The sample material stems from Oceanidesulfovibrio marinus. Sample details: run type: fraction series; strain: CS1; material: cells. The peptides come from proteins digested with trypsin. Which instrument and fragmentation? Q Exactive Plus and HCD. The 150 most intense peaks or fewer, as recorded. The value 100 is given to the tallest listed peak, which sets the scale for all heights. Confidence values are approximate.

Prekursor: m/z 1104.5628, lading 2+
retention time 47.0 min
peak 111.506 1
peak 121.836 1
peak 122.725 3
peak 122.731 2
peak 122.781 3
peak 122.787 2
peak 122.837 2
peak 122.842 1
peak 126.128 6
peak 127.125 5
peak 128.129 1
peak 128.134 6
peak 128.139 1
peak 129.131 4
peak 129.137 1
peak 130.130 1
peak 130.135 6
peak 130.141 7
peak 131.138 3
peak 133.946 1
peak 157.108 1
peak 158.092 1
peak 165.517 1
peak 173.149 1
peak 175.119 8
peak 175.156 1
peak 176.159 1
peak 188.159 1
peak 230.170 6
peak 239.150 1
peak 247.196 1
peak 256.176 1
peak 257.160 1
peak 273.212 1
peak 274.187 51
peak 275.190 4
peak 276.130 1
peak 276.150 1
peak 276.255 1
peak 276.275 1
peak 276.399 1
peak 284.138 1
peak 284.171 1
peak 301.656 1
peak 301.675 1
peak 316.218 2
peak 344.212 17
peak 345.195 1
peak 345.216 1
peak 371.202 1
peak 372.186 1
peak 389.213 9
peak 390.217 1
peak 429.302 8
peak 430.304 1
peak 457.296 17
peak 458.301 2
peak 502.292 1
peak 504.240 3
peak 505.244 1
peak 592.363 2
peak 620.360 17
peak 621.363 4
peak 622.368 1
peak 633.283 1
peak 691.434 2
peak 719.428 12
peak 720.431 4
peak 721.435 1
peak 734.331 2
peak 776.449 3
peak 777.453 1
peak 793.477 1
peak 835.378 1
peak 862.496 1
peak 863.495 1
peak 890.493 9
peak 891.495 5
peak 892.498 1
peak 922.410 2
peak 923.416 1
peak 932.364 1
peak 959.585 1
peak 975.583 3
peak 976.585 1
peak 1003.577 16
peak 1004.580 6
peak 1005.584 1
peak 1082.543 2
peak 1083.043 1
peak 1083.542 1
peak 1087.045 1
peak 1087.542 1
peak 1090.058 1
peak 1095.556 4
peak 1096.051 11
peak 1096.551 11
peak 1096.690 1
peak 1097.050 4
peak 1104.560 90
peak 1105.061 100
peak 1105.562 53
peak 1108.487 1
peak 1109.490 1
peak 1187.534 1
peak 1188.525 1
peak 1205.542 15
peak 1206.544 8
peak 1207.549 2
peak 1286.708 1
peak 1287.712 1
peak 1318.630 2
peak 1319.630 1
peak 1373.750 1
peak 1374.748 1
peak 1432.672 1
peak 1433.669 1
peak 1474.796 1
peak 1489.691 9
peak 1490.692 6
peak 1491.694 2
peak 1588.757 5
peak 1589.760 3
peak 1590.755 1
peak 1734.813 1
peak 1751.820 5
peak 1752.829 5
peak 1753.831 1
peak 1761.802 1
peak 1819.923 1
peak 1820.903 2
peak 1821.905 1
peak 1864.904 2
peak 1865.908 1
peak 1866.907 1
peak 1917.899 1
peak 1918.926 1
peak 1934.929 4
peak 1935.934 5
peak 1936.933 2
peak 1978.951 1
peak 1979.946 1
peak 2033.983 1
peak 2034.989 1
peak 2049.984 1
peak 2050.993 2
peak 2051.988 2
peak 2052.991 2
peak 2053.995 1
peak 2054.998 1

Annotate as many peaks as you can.
parent++ M+1 at 1105.061, parent++ at 1104.560, parent++ M+2 at 1105.562, y2+ at 274.187, b2+ at 457.296, b3+ at 620.360, b1+ at 344.212, b7+ at 1003.577, y10+ at 1205.542, b4+ at 719.428, parent-NH3++ M+1 at 1096.551, parent-NH3++ at 1096.051, y3+ at 389.213, b6+ at 890.493, y13+ at 1489.691, a2+ at 429.302, y1+ at 175.119, y10+ M+1 at 1206.544, reporter ion at 130.141, b7+ M+1 at 1004.580, whole tag at 230.170, reporter ion at 128.134, reporter ion at 130.135, y13+ M+1 at 1490.692, reporter ion at 126.128, reporter ion at 127.125, y15+ at 1751.820, b15+ M+1 at 1935.934, b6+ M+1 at 891.495, y15+ M+1 at 1752.829, y14+ at 1588.757, y2+ M+1 at 275.190, b15+ at 1934.929, parent-H2O++ at 1095.556, reporter ion at 129.131, b4+ M+1 at 720.431, parent-NH3++ M+2 at 1097.050, b3+ M+1 at 621.363, y14+ M+1 at 1589.760, reporter ion at 131.138, a7+ at 975.583, b5+ at 776.449, y4+ at 504.240, b2+ M+1 at 458.301, y11+ at 1318.630, y16+ at 1864.904, y8+ at 922.410, a1+ at 316.218, y13+ M+2 at 1491.694, b15+ M+2 at 1936.933, a4+ at 691.434, a3+ at 592.363, y10+ M+2 at 1207.549, y6+ at 734.331, y15+ M+2 at 1753.831, y11+ M+1 at 1319.630, b1+ M+1 at 345.216, y16+ M+1 at 1865.908, b9+ at 1286.708, y7+ at 835.378, y3+ M+1 at 390.217, y2-NH3+ at 257.160, y12+ at 1432.672, b7+ M+2 at 1005.584, b5+ M+1 at 777.453, y14+ M+2 at 1590.755, a6+ at 862.496, a7+ M+1 at 976.585, b16+ M+1 at 2034.989, y10-NH3+ at 1188.525, a2+ M+1 at 430.304, y8+ M+1 at 923.416, y1-NH3+ at 158.092, y12+ M+1 at 1433.669, y10-H2O+ at 1187.534, y5+ at 633.283, b6+ M+2 at 892.498, y9+ at 1108.487, y4+ M+1 at 505.244, b10+ M+1 at 1374.748, reporter ion at 129.137, b9+ M+1 at 1287.712, b3+ M+2 at 622.368, b16+ at 2033.983, y3-H2O+ at 371.202, internal PW at 284.138, y1-H2O+ at 157.108, a6+ M+1 at 863.495, reporter ion at 128.139, y16+ M+2 at 1866.907, b10+ at 1373.750, b11+ at 1474.796, y3-NH3+ at 372.186, b15-NH3+ at 1917.899, y9+ M+1 at 1109.490, y2-H2O+ at 256.176, reporter ion at 130.130, b4+ M+2 at 721.435, reporter ion at 128.129

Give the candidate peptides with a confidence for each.
[+229.1629]-NIYVGNLPWSTTEDDVR [high]

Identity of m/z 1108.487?
m/z 1108.487 corresponds to y9+, i.e. the last 9 residues (WSTTEDDVR), charge 1+.